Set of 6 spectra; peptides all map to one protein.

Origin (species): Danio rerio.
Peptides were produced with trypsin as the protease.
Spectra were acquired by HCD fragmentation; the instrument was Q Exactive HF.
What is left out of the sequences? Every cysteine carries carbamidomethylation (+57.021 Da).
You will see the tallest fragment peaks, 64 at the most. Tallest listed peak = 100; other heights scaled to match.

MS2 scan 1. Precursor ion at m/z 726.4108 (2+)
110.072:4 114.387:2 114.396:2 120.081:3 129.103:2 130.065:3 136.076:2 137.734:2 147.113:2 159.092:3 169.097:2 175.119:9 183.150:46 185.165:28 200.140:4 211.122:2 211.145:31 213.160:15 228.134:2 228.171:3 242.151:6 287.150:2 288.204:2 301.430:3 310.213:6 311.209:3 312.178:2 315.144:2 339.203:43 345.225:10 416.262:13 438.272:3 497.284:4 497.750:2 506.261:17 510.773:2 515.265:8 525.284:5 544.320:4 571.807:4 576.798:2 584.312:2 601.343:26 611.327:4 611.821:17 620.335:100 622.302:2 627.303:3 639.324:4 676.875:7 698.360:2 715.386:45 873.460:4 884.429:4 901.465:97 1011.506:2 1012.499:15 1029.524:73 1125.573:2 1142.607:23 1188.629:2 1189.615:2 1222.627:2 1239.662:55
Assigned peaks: y11(2+) 620.335; y8 901.465; y9 1029.524; y11 1239.662; LP-CO internal 183.150; y7 715.386; PLQ internal 339.203; LP internal 211.145; a2 185.165; y6 601.343; y10 1142.607; y11-NH3(2+) 611.821; b2 213.160; y9-NH3 1012.499; y4 416.262; y3 345.225; y1 175.119; y9(2+) 515.265; y12(2+) 676.875; b3 310.213; LQ internal 242.151; PLQW internal 525.284; y5 544.320; PLQWN internal 639.324; y10(2+) 571.807; immonium W 159.092; QW-CO internal 287.150; y2 288.204; QW internal 315.144; y7-NH3 698.360; y11-NH3 1222.627; y10-NH3 1125.573; y6-NH3 584.312
Match: VLPLQWNGQAGLR 0.99

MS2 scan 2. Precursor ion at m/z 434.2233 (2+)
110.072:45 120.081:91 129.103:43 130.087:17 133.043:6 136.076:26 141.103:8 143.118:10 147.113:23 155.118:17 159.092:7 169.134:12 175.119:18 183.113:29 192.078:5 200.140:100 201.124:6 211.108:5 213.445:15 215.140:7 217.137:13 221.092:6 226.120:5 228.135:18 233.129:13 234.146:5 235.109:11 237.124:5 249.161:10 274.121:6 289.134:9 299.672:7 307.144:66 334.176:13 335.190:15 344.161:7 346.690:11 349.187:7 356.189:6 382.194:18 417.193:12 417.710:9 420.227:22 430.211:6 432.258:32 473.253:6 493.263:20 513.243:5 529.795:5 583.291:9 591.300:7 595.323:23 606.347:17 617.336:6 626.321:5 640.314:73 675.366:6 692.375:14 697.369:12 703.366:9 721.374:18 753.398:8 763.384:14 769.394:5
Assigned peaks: a2 200.140; y5 640.314; y2 307.144; y1-H2O 129.103; immonium Y 136.076; y1 147.113; y3 420.227; b2 228.135; y1-NH3 130.087; LGY internal 334.176; y2-H2O 289.134; y4 583.291; y6 753.398; immonium C(cam) 133.043; b4-H2O 430.211; b2-NH3 211.108
Match: NLGYICK 0.99

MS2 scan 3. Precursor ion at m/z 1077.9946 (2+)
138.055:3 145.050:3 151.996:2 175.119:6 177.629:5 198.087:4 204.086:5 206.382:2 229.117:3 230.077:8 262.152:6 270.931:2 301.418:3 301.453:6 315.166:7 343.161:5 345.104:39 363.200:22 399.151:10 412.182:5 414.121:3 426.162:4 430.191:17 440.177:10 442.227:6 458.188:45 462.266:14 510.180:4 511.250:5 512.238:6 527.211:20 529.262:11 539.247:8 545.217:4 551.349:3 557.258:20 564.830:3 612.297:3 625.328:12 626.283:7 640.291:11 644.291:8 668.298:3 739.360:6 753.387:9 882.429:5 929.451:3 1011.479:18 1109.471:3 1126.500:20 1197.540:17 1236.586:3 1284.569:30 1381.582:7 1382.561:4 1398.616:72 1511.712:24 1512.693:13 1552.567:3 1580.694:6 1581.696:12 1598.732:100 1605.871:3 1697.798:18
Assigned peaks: y14 1598.732; y12 1398.616; b5 458.188; b4 345.104; y11 1284.569; y13 1511.712; y3 363.200; y9 1126.500; b6 557.258; y15 1697.798; y8 1011.479; a5 430.191; y10 1197.540; y4 462.266; y14-NH3 1581.696; y5 625.328; a6 529.262; b5-H2O 440.177; y6 753.387; b7 644.291; b6-H2O 539.247; b3 230.077; y12-NH3 1381.582; b7-H2O 626.283; SIN internal 315.166; y2 262.152; b8-H2O 739.360; y1 175.119; y7 882.429; GGDL internal 343.161; y9-NH3 1109.471; DL internal 229.117
Match: DGGDLVSINSADEEQYVTSR 0.99

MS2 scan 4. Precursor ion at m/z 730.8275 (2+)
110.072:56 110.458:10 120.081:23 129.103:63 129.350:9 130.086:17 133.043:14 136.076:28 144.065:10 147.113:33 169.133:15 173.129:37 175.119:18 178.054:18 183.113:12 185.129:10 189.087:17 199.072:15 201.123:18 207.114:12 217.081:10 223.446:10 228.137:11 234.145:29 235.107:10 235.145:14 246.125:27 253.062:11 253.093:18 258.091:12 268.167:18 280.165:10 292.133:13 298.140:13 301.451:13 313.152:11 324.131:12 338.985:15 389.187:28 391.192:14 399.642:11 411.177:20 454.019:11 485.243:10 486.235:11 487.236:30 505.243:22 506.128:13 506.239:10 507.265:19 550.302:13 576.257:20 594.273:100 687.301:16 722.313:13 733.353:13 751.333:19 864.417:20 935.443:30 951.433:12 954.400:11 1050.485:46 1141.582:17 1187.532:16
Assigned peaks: y10(2+) 594.273; y1-H2O 129.103; immonium H 110.072; y9 1050.485; y1 147.113; y8 935.443; y2 234.145; a2 246.125; y7 864.417; b3 411.177; y6 751.333; y4 507.265; y1-NH3 130.086; y10 1187.532; y11(2+) 687.301; immonium C(cam) 133.043; precursor-NH3(2+) 722.313; HDA internal 324.131; b8 954.400
Match: SWHDALEDCISK 0.99

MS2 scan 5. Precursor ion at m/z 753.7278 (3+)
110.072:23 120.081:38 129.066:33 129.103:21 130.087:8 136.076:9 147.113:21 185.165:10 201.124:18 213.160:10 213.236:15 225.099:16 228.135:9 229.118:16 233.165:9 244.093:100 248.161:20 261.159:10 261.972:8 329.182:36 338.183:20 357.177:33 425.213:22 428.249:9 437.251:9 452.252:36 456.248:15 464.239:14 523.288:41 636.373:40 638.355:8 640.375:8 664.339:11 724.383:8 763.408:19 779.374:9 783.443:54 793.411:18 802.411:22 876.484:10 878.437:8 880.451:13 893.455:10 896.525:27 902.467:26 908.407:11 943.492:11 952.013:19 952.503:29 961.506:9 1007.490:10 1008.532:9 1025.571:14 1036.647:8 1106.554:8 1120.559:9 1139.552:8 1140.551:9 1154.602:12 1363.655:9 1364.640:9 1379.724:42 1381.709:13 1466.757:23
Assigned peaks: b3 244.093; y7 783.443; y12 1379.724; y5 523.288; y6 636.373; immonium F 120.081; y4 452.252; a4 329.182; b4 357.177; b2 129.066; y8 896.525; y16(2+) 902.467; immonium H 110.072; y13 1466.757; SIHS internal 425.213; y14(2+) 802.411; y1 147.113; y1-H2O 129.103; SIH internal 338.183; y2 248.161; y17(2+) 952.013; SI internal 201.124; DL internal 229.118; HS internal 225.099; b5 456.248; y9 1025.571; b9 880.451; y10 1154.602; y17-NH3(2+) 943.492; LV internal 213.160; LF internal 261.159; LV-CO internal 185.165; a5 428.249; b13 1363.655; LF-CO internal 233.165; VSIH internal 437.251; y1-NH3 130.087; b7-H2O 638.355
Match: GADLVSIHSPQEELFLAGFTK 0.99

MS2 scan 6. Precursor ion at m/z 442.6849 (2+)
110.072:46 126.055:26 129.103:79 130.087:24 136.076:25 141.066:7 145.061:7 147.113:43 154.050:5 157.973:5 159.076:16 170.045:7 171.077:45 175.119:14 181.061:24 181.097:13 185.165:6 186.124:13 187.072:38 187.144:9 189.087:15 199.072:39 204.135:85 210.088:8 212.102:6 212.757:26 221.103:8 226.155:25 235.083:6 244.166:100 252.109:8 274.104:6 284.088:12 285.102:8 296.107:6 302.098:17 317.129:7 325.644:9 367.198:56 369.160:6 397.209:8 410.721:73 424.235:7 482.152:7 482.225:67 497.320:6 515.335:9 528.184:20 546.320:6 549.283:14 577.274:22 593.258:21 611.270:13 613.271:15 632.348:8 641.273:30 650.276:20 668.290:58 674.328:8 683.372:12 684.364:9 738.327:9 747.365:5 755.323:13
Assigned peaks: y2 204.135; y1-H2O 129.103; y4 482.225; y6 668.290; y3 367.198; y1 147.113; b2-H2O 199.072; immonium Y 136.076; y1-NH3 130.087; y5-H2O 593.258; y6-H2O 650.276; GED internal 302.098; a2 189.087; y5 611.270; y2-H2O 186.124; y7 755.323; GED-H2O internal 284.088; y6-H2O(2+) 325.644; b3 274.104; y7-H2O(2+) 369.160
Match: ESGEDYGK 0.99

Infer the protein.
C-type mannose receptor 2 isoform X1 (LOC100537272, A0AC58IBQ2).